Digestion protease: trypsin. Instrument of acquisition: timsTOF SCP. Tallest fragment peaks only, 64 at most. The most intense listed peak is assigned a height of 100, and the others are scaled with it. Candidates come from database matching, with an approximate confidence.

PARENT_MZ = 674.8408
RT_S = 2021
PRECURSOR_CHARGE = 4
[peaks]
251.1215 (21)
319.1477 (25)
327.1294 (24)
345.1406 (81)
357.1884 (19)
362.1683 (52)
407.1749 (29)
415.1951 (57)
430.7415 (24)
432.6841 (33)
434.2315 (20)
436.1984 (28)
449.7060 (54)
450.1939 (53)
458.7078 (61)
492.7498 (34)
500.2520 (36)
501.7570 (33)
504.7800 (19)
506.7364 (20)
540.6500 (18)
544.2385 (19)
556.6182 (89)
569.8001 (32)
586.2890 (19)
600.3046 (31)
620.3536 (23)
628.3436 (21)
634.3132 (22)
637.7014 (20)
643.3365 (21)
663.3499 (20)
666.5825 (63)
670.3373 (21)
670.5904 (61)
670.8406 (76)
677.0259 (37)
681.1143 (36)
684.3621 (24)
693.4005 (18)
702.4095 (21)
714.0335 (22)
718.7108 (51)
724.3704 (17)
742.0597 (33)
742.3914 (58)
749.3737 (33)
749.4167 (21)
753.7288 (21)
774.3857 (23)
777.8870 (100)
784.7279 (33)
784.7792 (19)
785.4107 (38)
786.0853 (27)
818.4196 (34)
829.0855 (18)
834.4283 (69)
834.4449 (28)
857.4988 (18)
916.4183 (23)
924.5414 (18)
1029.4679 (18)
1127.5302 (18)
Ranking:
  [Acetyl]-SNTQAERSIIGMIDMFHKYTRR (0.99)
Mods: acetylation on the N-terminus | Share of listed intensity explained: 51% | Backbone bonds with an ion: 11 of 21 | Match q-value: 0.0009
Fragment matches:
430.7415	y6^2
569.8001	y8^2
749.3737	y11^2
777.8870	y12^2
834.4283	y13^2
556.6182	y13^3
742.0597	y18^3
784.7279	y19^3
818.4196	y20^3
345.1406	b3
544.2385	b5
415.1951	b7^2
916.4183	b8
458.7078	b8^2
600.3046	b11^2
327.1294	b3-H2O
449.7060	b8-H2O^2
450.1939	b8-NH3^2
506.7364	b9-NH3^2
670.3373	prec-H2O^4
670.5904	prec-NH3^4
357.1884	int. AER
670.8406	prec-NH3^4 iso1
742.3914	y18^3 iso1